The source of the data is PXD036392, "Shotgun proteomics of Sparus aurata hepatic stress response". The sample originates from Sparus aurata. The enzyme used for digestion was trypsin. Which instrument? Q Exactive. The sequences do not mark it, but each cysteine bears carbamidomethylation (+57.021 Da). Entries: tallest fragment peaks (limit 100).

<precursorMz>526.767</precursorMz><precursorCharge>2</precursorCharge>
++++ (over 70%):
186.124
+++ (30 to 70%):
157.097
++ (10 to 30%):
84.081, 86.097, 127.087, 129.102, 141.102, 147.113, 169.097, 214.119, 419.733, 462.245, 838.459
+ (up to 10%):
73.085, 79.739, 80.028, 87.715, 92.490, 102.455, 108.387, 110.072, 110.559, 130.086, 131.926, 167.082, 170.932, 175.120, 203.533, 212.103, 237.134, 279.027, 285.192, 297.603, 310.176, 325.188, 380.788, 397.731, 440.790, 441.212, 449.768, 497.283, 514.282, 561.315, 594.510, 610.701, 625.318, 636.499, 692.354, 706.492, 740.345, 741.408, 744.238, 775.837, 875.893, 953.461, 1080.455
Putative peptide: VGGVDDTVYK
Probability: 99%
Formula: C46H73N11O17 | Calculated mass: 1051.5186 Da | Explained intensity: 46% | Bond coverage: 7 of 9 | Source protein: US22 family protein (LOC115579149, A0A671UJX4) | Location: 34-43 | Precursor neutral mass: 1051.519 Da | Residues the ladder does not order: D6-V8
Assigned peaks: 84.081 [imm. K-NH3]; 129.102 [a2]; 130.086 [y1-NH3]; 147.113 [y1]; 157.097 [b2]; 186.124 [a3]; 214.119 [b3]; 310.176 [y2]; 625.318 [y5]; 740.345 [y6]; 953.461 [y9]